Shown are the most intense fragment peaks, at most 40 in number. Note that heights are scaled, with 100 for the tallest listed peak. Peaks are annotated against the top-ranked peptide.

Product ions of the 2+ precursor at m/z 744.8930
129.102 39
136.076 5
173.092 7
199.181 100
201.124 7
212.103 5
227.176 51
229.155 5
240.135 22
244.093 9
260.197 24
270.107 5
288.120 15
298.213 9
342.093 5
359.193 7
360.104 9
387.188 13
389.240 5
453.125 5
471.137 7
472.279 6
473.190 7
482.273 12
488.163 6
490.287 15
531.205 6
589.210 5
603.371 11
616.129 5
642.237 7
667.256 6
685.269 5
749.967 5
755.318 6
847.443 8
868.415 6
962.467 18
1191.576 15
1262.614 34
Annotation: 260.197 y2 +KL, 389.240 y3 +E, 490.287 y4 +T, 603.371 y5 +L, 847.443 y7 +DE, 962.467 y8 +D, 1191.576 y10 +TQ, 1262.614 y11 +A, 227.176 b2 +LI, 298.213 b3 +A, 472.279 y4-H2O, 199.181 a2, 173.092 internal AT, 244.093 internal QD, 342.093 internal DDE-H2O, 359.193 internal TEK, 360.104 internal DDE, 473.190 internal DDEL, 488.163 internal QDDE
What it could be:
1. LIATQDDELTEKL (0.99)
Chemical formula: C64H109N15O25 | Theoretical neutral mass: 1487.7719 Da | Backbone bonds with an ion: 8 of 12 | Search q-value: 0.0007 | Precursor neutral mass: 1487.771 Da | Residues whose order the peaks leave open: T4-Q5, D7-E8, K12-L13

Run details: The biological source of the sample is Caenorhabditis elegans. The sample: strain: syp-4::ha(ie29); gfp::cosa-1(meIs8); genotype: HA-tagged SYP-4, GFP-tagged COSA-1; material: meiotic nuclei from germline; time: young adult (48 hours after L1); medium: peptone-enriched nematode growth medium with E. coli OP50; treatment: bait: anti-HA antibody (SYP-4::HA); extract: anti-HA immunoprecipitation, in-gel digestion. The sample was digested using chymotrypsin.